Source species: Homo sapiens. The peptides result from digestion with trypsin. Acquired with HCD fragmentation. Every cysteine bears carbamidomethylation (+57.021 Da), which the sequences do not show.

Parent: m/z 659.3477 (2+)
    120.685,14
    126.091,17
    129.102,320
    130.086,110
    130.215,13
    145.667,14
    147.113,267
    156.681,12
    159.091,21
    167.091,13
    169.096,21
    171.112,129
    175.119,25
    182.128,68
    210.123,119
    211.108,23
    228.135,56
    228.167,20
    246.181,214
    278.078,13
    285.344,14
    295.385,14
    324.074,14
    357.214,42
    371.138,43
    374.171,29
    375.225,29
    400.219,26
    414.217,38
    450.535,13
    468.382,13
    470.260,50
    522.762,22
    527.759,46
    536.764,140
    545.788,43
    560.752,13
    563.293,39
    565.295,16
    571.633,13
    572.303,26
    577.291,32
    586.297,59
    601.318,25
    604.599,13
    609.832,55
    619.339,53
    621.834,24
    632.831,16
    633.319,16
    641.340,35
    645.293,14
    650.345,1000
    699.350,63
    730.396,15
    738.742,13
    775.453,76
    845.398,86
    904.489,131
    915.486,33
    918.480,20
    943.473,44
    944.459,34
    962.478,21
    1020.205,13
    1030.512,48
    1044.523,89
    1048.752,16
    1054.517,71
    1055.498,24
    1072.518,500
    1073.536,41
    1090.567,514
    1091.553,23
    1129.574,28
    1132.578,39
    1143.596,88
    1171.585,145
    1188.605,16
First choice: (ac)-GKWERPFEVK
Confidence in the match: 99%
Could also be: -
Mods: acetylation on the N-terminus
Calculated monoisotopic mass: 1316.6877 Da
Intensity explained: 80%
Bonds covered: 8 of 9
Taxon: Homo sapiens
Neutral mass: 1316.681 Da
Residues the ladder does not order: P6-F7
Ions assigned: y1-H2O (129.102), y1-NH3 (130.086), y1 (147.113), imm(W) (159.091), b2-H2O (210.123), b2-NH3 (211.108), b2 (228.135), y2 (246.181), y3-H2O (357.214), int PFE (374.171), y3 (375.225), b3 (414.217), b8-H2O 2+ (527.759), b8 2+ (536.764), y8 2+ (545.788), b9-H2O 2+ (577.291), b9 2+ (586.297), y9-NH3 2+ (601.318), y9 2+ (609.832), y5 (619.339), parent-H2O 2+ (650.345), b5 (699.350), y6 (775.453), y7 (904.489), a7 (915.486), b7 (943.473), a8 (1044.523), b8-H2O (1054.517), b8-NH3 (1055.498), b8 (1072.518), y8-NH3 (1073.536), y8 (1090.567), a9 (1143.596), b9 (1171.585)